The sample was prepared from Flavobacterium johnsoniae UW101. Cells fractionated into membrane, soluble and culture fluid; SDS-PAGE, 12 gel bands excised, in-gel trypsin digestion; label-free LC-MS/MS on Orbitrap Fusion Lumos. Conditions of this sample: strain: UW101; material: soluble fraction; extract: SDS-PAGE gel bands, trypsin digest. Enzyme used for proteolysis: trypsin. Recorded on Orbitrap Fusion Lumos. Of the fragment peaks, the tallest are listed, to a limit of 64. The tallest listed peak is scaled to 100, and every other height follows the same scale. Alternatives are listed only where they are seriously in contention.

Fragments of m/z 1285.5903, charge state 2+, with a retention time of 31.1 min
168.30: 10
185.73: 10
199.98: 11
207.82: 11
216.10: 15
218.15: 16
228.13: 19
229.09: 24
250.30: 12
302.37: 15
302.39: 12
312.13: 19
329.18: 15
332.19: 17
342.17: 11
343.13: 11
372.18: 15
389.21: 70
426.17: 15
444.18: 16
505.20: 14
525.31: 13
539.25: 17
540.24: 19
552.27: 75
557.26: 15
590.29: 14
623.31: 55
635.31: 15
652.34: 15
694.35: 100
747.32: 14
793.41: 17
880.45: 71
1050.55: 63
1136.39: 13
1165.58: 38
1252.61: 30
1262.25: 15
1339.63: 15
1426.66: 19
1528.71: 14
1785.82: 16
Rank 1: INNNTIDGGGSTSSSN(+0.98)GISVAAYGNAK (prob. 99%)
Explained intensity: 78%; Bond coverage: 17 of 26; Species: Flavobacterium johnsoniae; Order not fixed by the main ion series: I1-N2, N4-T5, I6-D7, G8-T12, G17-I18, A26-K27
Fragment matches:
| m/z | ion |
|---|---|
| 218.15 | y2 |
| 332.19 | y3 |
| 389.21 | y4 |
| 552.27 | y5 |
| 623.31 | y6 |
| 694.35 | y7 |
| 793.41 | y8 |
| 880.45 | y9 |
| 1050.55 | y11 |
| 1165.58 | y12 |
| 1252.61 | y13 |
| 1339.63 | y14 |
| 1426.66 | y15 |
| 1785.82 | y20 |
| 228.13 | b2 |
| 342.17 | b3 |
| 557.26 | b5 |
| 372.18 | y4-NH3 |
| 539.25 | b5-H2O |
| 540.24 | b5-NH3 |
| 652.34 | b6-H2O |
| 216.10 | int(NT) |
| 229.09 | int(NN) |
| 329.18 | int(NTI) |
| 343.13 | int(NNN) |
| 444.18 | int(NNNT) |